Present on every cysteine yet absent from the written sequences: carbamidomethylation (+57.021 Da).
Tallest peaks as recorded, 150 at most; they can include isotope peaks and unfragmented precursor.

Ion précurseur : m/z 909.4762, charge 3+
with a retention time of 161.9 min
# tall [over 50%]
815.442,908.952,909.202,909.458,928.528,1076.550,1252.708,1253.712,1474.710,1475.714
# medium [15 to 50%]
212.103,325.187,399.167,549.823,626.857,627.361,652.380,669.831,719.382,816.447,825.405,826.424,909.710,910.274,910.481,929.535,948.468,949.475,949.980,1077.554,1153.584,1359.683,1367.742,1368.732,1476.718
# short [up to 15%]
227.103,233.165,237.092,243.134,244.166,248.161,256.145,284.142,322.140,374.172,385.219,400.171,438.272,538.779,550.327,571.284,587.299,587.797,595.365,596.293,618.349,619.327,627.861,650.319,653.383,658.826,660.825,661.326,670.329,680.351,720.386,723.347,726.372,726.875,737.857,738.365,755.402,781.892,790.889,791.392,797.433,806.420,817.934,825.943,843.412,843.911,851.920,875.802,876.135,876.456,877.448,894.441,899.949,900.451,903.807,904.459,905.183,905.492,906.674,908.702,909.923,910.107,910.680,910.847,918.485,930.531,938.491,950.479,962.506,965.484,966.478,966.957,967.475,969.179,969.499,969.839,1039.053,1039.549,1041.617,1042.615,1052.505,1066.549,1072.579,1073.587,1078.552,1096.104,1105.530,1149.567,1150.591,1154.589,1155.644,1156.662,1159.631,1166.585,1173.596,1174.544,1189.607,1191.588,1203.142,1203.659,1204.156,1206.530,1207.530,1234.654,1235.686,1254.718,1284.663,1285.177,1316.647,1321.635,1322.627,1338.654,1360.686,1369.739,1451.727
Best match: SAYSQIRVGNPWDPNILYGPLHTK, 0.99
PTMs: none
Chemical formula: C125H188N34O35
Theoretical neutral mass: 2725.3976 Da
Explained intensity: 56%
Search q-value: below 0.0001
Species: Mus musculus
Observed mass: 2725.407 Da
Residues the ladder does not order: S1-A2, Q5-I6, P20-L21, T23-K24
What each peak is: 248.161 -> y2 | 385.219 -> y3 | 595.365 -> y5 | 652.380 -> y6 | 815.442 -> y7 | 928.528 -> y8 | 1041.617 -> y9 | 1155.644 -> y10 | 1252.708 -> y11 | 626.857 -> y11++ | 1367.742 -> y12 | 825.943 -> y14++ | 1039.053 -> y18++ | 1159.631 -> y20++ | 1203.142 -> y21++ | 1284.663 -> y22++ | 322.140 -> b3 | 650.319 -> b6 | 806.420 -> b7 | 905.492 -> b8 | 962.506 -> b9 | 1076.550 -> b10 | 538.779 -> b10++ | 1173.596 -> b11 | 587.299 -> b11++ | 1359.683 -> b12 | 680.351 -> b12++ | 1474.710 -> b13 | 737.857 -> b13++ | 843.412 -> b15++ | 899.949 -> b16++ | 1066.549 -> b19++ | 797.433 -> y7-H2O | 1235.686 -> y11-NH3 | 618.349 -> y11-NH3++ | 903.807 -> prec-NH3+++ | 212.103 -> internal-NP | 256.145 -> internal-PW-CO | 284.142 -> internal-PW | 325.187 -> internal-PNI | 399.167 -> internal-PWD | 438.272 -> internal-PNIL | 723.347 -> internal-PWDPNI | 400.171 -> internal-PWD iso1 | 587.797 -> b11++ iso1 | 627.361 -> y11++ iso1 | 627.861 -> y11++ iso2 | 653.383 -> y6 iso1 | 738.365 -> b13++ iso1 | 816.447 -> y7 iso1 | 843.911 -> b15++ iso1 | 900.451 -> b16++ iso1 | 929.535 -> y8 iso1 | 930.531 -> y8 iso2 | 1039.549 -> y18++ iso1 | 1042.615 -> y9 iso1 | 1077.554 -> b10 iso1 | 1078.552 -> b10 iso2 | 1253.712 -> y11 iso1 | 1254.718 -> y11 iso2 | 1360.686 -> b12 iso1 | 1475.714 -> b13 iso1 | 1476.718 -> b13 iso2

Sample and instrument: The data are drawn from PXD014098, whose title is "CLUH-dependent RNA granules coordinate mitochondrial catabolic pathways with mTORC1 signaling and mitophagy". The sample was sourced from Mus musculus. The sample: material: primary hepatocytes; genotype: liver-specific Cluh knockout. Enzyme: trypsin. The instrument in this experiment was Q Exactive; ions were fragmented by HCD.